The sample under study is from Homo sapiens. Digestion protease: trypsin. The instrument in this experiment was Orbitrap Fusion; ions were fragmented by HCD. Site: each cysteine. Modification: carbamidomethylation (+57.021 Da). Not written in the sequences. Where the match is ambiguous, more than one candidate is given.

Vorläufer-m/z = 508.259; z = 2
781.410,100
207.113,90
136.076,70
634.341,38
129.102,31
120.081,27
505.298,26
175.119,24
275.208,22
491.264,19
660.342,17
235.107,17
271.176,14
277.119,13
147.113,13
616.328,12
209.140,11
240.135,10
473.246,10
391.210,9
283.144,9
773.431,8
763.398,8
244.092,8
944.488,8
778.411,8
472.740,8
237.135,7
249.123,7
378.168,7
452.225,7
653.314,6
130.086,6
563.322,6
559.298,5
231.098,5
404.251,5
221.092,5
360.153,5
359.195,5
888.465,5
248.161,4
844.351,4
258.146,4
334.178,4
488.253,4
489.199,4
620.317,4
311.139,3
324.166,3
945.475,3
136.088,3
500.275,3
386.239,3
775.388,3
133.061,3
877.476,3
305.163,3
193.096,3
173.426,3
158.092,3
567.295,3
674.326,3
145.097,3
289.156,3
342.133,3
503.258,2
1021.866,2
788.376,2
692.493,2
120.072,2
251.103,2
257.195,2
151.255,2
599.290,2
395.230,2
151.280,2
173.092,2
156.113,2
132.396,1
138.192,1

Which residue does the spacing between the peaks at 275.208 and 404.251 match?
A gap of 129.043 fits glutamate (E), residue mass 129.043.

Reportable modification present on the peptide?
Modifications to report: none.

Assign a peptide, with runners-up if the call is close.
AYFETEKK
ID confidence: 0.99
Runners-up: none

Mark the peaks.
immonium F	120.081
y1-H2O	129.102
y1-NH3	130.086
immonium Y	136.076
y1	147.113
a2	207.113
internal ET	231.098
b2	235.107
internal EK-H2O	240.135
internal FE-CO	249.123
y2-H2O	257.195
internal EK	258.146
y2	275.208
internal FE	277.119
internal YF-CO	283.144
internal YF	311.139
internal TEK	359.195
internal FET-H2O	360.153
internal FET	378.168
y3-H2O	386.239
y6^2	391.210
y3	404.251
y7^2	472.740
y4	505.298
y5-H2O	616.328
y5	634.341
y6-H2O	763.398
y6	781.410

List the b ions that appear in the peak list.
b2.

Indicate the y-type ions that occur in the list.
y1, y2, y3, y4, y5, y6 and y7.

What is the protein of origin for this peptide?
Eukaryotic peptide chain release factor GTP-binding subunit ERF3A (GSPT1, P15170), residues 145 to 152.